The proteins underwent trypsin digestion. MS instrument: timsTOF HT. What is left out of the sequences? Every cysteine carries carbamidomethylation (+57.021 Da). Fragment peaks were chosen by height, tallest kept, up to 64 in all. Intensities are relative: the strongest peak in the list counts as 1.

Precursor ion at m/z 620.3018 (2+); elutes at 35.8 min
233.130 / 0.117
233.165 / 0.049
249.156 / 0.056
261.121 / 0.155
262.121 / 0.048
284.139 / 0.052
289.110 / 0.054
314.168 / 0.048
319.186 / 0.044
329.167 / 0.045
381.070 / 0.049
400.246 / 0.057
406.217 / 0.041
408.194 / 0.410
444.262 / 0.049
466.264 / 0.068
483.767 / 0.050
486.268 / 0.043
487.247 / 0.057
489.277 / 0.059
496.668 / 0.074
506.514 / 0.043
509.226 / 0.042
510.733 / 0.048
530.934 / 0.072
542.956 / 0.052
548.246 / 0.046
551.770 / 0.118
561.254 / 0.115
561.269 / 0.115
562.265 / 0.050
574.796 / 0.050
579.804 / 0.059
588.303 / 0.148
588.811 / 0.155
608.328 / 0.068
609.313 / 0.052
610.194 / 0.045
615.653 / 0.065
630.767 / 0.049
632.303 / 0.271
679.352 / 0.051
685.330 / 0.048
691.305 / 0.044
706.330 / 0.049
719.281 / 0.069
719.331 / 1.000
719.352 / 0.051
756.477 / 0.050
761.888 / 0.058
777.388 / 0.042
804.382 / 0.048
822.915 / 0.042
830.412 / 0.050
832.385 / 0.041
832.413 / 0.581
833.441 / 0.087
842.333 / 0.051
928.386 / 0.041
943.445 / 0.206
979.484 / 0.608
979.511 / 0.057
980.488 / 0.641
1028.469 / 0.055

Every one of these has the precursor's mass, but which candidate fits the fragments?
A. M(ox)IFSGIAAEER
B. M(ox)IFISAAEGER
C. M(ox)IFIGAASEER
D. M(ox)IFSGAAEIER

M(ox)IFISAAEGER, choice B.

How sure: 98%
Fragment matches: y5 (561.269) | y6 (632.303) | y7 (719.331) | y8 (832.413) | y9 (979.484) | b3 (408.194) | b6 (679.352) | a2 (233.130) | p-CH4SO++ (588.303) | y9 13C (980.488)